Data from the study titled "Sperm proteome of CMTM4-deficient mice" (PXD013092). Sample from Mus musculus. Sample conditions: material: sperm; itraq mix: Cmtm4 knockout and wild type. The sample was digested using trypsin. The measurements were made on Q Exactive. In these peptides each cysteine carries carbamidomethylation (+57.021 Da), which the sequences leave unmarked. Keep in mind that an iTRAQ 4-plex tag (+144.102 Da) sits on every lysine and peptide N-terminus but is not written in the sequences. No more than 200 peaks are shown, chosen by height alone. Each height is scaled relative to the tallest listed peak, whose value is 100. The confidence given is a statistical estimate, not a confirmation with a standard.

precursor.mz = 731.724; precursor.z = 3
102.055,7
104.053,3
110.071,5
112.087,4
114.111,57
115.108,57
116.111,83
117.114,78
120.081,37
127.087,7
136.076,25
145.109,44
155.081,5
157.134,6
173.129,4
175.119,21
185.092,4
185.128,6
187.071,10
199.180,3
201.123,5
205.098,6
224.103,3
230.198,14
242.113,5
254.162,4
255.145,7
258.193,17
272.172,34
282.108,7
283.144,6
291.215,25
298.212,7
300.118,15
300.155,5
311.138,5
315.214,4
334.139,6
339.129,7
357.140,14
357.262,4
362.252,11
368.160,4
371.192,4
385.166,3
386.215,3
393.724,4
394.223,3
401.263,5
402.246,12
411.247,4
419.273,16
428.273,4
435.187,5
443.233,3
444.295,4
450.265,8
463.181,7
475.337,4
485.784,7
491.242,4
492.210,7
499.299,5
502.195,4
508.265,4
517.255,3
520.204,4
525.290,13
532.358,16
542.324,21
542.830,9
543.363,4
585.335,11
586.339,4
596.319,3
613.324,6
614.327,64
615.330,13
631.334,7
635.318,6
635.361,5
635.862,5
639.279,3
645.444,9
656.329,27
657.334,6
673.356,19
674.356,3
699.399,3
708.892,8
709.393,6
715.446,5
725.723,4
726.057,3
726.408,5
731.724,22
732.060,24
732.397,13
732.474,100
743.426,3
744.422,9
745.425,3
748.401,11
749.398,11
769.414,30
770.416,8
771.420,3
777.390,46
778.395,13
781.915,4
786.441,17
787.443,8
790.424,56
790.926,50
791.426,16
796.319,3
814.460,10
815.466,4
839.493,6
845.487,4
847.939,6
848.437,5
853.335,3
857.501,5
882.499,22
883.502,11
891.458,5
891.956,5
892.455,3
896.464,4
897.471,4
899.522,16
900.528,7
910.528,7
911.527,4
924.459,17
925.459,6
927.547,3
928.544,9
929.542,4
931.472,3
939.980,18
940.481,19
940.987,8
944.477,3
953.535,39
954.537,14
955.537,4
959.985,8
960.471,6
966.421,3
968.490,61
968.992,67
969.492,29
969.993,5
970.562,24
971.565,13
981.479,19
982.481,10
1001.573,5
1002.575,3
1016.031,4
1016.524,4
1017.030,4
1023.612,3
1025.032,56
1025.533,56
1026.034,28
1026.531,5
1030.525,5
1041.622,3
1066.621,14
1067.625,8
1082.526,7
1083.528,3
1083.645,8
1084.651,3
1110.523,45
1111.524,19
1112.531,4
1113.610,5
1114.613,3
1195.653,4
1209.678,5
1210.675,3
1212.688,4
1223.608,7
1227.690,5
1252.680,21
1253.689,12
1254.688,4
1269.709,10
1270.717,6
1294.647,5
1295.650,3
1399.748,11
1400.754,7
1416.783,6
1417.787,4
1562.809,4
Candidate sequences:
1) LGPSDYFGEIALLMNRPR 99%
Theoretical neutral mass: 2192.1534 Da
Intensity explained: 74%
Bonds covered: 16 of 17
Protein match: cAMP-dependent protein kinase type I-alpha regulatory subunit (Prkar1a, Q9DBC7)
Protein positions: 318-335
Protein's organism: Mus musculus
Stretches of unproven order: M14-N15
Matched peaks: 102.055 -> E immonium | 104.053 -> M immonium | 112.087 -> R-NH3 immonium | 114.111 -> reporter ion | 115.108 -> reporter ion | 116.111 -> reporter ion | 117.114 -> reporter ion | 120.081 -> F immonium | 127.087 -> internal GP-CO | 136.076 -> Y immonium | 145.109 -> cleaved tag | 155.081 -> internal GP | 157.134 -> internal IA-CO | 175.119 -> y1 | 185.092 -> internal PS | 185.128 -> internal IA | 187.071 -> internal GE | 205.098 -> internal FG | 224.103 -> internal GPS-H2O | 230.198 -> a1 | 242.113 -> internal GPS | 254.162 -> y2-H2O | 255.145 -> y2-NH3 | 258.193 -> b1 | 272.172 -> y2 | 282.108 -> internal PSD-H2O | 283.144 -> internal YF-CO | 298.212 -> internal IAL | 300.118 -> internal PSD | 300.155 -> internal GEI | 311.138 -> internal YF | 315.214 -> b2 | 334.139 -> internal FGE | 357.140 -> internal GPSD | 368.160 -> internal YFG | 371.192 -> internal GEIA | 393.724 -> y6(2+) | 394.223 -> y6(2+)+i | 411.247 -> y3-NH3 | 428.273 -> y3 | 450.265 -> y7(2+) | 463.181 -> internal PSDY | 485.784 -> y8(2+) | 499.299 -> b4 | 525.290 -> y4-NH3 | 596.319 -> b5-H2O | 614.327 -> b5 | 615.330 -> b5+i | 635.361 -> y11(2+) | 635.862 -> y11(2+)+i | 656.329 -> y5-NH3 | 657.334 -> y5-NH3+i | 673.356 -> y5 | 674.356 -> y5+i | 708.892 -> y12(2+) | 709.393 -> y12(2+)+i | 725.723 -> p-H2O(3+) | 726.057 -> p-H2O(3+)+i | 731.724 -> p(3+) | 732.060 -> p(3+)+i | 732.397 -> p(3+)+2i | 749.398 -> a6 | 769.414 -> y6-NH3 | 770.416 -> y6-NH3+i | 771.420 -> y6-NH3+2i | 777.390 -> b6 | 778.395 -> b6+i | 781.915 -> y13-NH3(2+) | 786.441 -> y6 | 787.443 -> y6+i | 790.424 -> y13(2+) | 790.926 -> y13(2+)+i | 791.426 -> y13(2+)+2i | 847.939 -> y14(2+) | 848.437 -> y14(2+)+i | 882.499 -> y7-NH3 | 883.502 -> y7-NH3+i | 891.458 -> y15(2+) | 891.956 -> y15(2+)+i | 892.455 -> y15(2+)+2i | 896.464 -> a7 | 897.471 -> a7+i | 899.522 -> y7 | 900.528 -> y7+i | 924.459 -> b7 | 925.459 -> b7+i | 931.472 -> y16-NH3(2+) | 939.980 -> y16(2+) | 940.481 -> y16(2+)+i | 940.987 -> y16(2+)+2i | 953.535 -> y8-NH3 | 954.537 -> y8-NH3+i | 955.537 -> y8-NH3+2i | 959.985 -> y17-NH3(2+) | 968.490 -> y17(2+) | 968.992 -> y17(2+)+i | 969.492 -> y17(2+)+2i | 969.993 -> y17(2+)+3i | 970.562 -> y8 | 971.565 -> y8+i | 981.479 -> b8 | 982.481 -> b8+i | 1066.621 -> y9-NH3 | 1067.625 -> y9-NH3+i | 1082.526 -> a9 | 1083.528 -> a9+i | 1083.645 -> y9 | 1084.651 -> y9+i | 1110.523 -> b9 | 1111.524 -> b9+i | 1112.531 -> b9+2i | 1195.653 -> y10-NH3 | 1212.688 -> y10 | 1223.608 -> b10 | 1252.680 -> y11-NH3 | 1253.689 -> y11-NH3+i | 1254.688 -> y11-NH3+2i | 1269.709 -> y11 | 1270.717 -> y11+i | 1294.647 -> b11 | 1295.650 -> b11+i | 1399.748 -> y12-NH3 | 1400.754 -> y12-NH3+i | 1416.783 -> y12 | 1417.787 -> y12+i | 1562.809 -> y13-NH3